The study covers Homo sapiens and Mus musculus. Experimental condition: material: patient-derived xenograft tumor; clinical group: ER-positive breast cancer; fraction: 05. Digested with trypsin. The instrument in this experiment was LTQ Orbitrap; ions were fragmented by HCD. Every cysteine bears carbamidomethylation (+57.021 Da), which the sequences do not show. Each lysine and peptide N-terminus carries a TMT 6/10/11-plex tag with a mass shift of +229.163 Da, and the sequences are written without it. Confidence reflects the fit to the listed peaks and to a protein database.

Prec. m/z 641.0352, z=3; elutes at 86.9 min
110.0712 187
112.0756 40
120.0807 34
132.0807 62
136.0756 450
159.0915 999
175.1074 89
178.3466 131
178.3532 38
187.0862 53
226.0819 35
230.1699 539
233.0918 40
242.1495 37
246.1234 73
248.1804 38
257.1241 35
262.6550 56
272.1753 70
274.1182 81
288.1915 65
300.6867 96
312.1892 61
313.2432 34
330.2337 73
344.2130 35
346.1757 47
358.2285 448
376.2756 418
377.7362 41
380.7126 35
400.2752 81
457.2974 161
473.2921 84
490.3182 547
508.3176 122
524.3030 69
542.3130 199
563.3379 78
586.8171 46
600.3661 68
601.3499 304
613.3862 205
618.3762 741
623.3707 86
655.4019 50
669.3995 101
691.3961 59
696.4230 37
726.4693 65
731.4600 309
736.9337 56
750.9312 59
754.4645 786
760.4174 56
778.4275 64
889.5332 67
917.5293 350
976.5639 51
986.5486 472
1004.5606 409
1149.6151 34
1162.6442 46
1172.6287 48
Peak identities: 376.2756 y1 +K; 490.3182 y2 +N; 618.3762 y3 +Q; 731.4600 y4 +I; 358.2285 b1 +Q; 542.3130 b3 +PS; 754.4645 b5 +VI; 917.5293 b6 +Y; 1004.5606 b7 +S; 473.2921 y2-NH3; 600.3661 y3-H2O; 601.3499 y3-NH3; 1149.6151 y7-H2O; 524.3030 b3-H2O; 623.3707 b4-H2O; 986.5486 b7-H2O; 1172.6287 b8-H2O; 330.2337 a1; 726.4693 a5; 889.5332 a6; 976.5639 a7; 242.1495 int(IQ); 246.1234 int(SW-CO); 274.1182 int(SW); 136.0756 imm(Y); 159.0915 imm(W); 230.1699 whole tag
Best candidate: QPSVIYSWIQNK [very strong, 99%]
PTMs: only the fixed ones; Formula: C84[13C]8H143N19[15N]2O23; Calculated monoisotopic mass: 1920.0875 Da; Bond coverage: 9 of 11; Order not shown by the fragments: P2-S3, V4-I5